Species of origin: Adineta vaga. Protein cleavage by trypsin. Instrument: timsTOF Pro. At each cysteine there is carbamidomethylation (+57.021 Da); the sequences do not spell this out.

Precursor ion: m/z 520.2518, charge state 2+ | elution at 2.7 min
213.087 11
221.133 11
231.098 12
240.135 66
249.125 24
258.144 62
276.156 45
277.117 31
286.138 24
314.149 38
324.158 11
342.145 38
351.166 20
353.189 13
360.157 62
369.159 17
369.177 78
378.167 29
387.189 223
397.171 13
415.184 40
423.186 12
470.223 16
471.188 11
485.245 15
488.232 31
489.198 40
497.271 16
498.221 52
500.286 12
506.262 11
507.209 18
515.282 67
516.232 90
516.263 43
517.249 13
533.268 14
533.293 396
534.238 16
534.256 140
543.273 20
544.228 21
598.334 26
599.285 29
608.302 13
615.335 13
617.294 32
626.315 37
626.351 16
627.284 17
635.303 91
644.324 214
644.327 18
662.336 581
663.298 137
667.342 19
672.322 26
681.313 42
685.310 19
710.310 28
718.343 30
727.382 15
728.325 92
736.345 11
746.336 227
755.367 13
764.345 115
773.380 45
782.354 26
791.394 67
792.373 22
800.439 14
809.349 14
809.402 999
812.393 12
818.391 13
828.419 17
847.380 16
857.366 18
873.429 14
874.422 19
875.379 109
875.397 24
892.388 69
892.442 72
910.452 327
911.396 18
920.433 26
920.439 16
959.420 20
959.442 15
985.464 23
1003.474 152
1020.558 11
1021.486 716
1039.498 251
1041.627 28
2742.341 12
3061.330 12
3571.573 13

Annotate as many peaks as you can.
y2 (276.156), y4 (533.293), y5 (662.336), y6 (809.402), y7 (910.452), b2 (231.098), b3 (378.167), b4 (507.209), b5 (635.303), b6 (764.345), y2-H2O (258.144), y3-H2O (387.189), y4-H2O (515.282), y4-NH3 (516.263), y5-H2O (644.324), y6-H2O (791.394), y6-NH3 (792.373), y7-H2O (892.442), b2-H2O (213.087), b3-H2O (360.157), b4-H2O (489.198), b5-H2O (617.294), b6-H2O (746.336), b7-H2O (875.379), precursor (1039.498), int(TF) (249.125), int(FE) (277.117), int(TFEK) (506.262), int(EKEE) (516.232), int(FEKE) (534.256)

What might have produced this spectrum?
ETFEKEEK 0.99

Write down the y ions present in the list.
y2, y4, y5, y6 and y7.